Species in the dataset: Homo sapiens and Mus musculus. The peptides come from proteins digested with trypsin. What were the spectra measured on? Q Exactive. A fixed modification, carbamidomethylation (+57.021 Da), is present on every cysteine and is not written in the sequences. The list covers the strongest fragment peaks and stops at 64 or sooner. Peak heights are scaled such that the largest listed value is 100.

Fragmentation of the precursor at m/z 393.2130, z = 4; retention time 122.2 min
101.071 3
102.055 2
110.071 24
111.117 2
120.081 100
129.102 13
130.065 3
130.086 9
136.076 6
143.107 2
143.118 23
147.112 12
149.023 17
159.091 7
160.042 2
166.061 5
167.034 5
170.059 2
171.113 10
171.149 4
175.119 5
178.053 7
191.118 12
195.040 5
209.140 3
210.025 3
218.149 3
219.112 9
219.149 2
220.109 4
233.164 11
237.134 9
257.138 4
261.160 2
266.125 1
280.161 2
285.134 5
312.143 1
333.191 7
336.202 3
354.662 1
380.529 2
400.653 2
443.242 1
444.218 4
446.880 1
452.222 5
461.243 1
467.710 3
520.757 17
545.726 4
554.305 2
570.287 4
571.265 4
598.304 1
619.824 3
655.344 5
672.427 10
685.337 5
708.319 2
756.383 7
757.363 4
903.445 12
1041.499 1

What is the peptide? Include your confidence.
#1 LFAVVHFASHQWK (confidence 0.99)

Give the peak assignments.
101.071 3 Imm-Q
102.055 2 unknown
110.071 24 Imm-H
111.117 2 unknown
120.081 100 Imm-F
129.102 13 y1-18
130.065 3 unknown
130.086 9 y1-17
136.076 6 unknown
143.107 2 unknown
143.118 23 internal-AV-28
147.112 12 y1
149.023 17 unknown
159.091 7 Imm-W
160.042 2 unknown
166.061 5 unknown
167.034 5 unknown
170.059 2 unknown
171.113 10 internal-AV
171.149 4 unknown
175.119 5 unknown
178.053 7 unknown
191.118 12 internal-FA-28
195.040 5 unknown
209.140 3 internal-VH-28
210.025 3 unknown
218.149 3 unknown
219.112 9 internal-FA
219.149 2 unknown
220.109 4 unknown
233.164 11 a2
237.134 9 internal-VH
257.138 4 internal-HF-28
261.160 2 b2
266.125 1 internal-HQ
280.161 2 unknown
285.134 5 internal-HF
312.143 1 unknown
333.191 7 y2
336.202 3 internal-VVH
354.662 1 unknown
380.529 2 y9^3+
400.653 2 unknown
443.242 1 y3-18
444.218 4 y3-17
446.880 1 unknown
452.222 5 y7^2+
461.243 1 y3
467.710 3 unknown
520.757 17 y8^2+
545.726 4 unknown
554.305 2 unknown
570.287 4 y9^2+
571.265 4 unknown
598.304 1 y4
619.824 3 y10^2+
655.344 5 y11^2+
672.427 10 unknown
685.337 5 y5
708.319 2 unknown
756.383 7 y6
757.363 4 unknown
903.445 12 y7
1041.499 1 unknown

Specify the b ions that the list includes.
b2.